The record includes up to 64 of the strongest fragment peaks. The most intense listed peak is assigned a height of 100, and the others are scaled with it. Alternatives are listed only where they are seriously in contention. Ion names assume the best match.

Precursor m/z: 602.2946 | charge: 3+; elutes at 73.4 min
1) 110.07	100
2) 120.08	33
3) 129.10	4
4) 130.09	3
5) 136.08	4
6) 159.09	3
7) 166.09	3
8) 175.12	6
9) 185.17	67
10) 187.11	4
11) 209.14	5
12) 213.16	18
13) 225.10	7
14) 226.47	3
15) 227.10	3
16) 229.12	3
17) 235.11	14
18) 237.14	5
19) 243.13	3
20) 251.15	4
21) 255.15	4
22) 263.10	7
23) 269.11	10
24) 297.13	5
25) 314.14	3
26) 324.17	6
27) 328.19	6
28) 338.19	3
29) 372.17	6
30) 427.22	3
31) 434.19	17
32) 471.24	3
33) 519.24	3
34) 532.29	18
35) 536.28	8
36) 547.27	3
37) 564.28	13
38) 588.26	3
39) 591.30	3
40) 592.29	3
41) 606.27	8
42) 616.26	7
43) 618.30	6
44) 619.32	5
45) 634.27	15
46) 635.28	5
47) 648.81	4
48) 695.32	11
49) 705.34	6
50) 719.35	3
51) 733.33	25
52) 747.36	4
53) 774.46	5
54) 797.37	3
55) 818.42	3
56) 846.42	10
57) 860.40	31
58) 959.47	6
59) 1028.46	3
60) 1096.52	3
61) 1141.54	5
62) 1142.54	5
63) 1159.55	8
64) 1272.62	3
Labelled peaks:
166.09	y1
297.13	y2
434.19	y3
547.27	y4
860.40	y7
959.47	y8
1096.52	y9
592.29	y10(2+)
213.16	b2
328.19	b3
846.42	b7
185.17	a2
209.14	int. HV-28
225.10	int. SH
227.10	int. PE
229.12	int. LD
235.11	int. FS
237.14	int. HV
251.15	int. LH
263.10	int. DF
269.11	int. HM
314.14	int. PES
324.17	int. SHV
338.19	int. SLH
372.17	int. FSH
427.22	int. PESL
519.24	int. FFSH
564.28	int. PESLH
695.32	int. PESLHM
110.07	Imm-H
120.08	Imm-F
Ranked matches:
1) VLDFFSHVPESLHMF: 99%
PTMs: none
Calculated monoisotopic mass: 1803.8654 Da
Mass error: -1.9 ppm
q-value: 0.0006
Residues the ladder does not order: V1-L2, P9-S11

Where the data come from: Proteolytic enzyme: trypsin. The peptide ions were fragmented by HCD.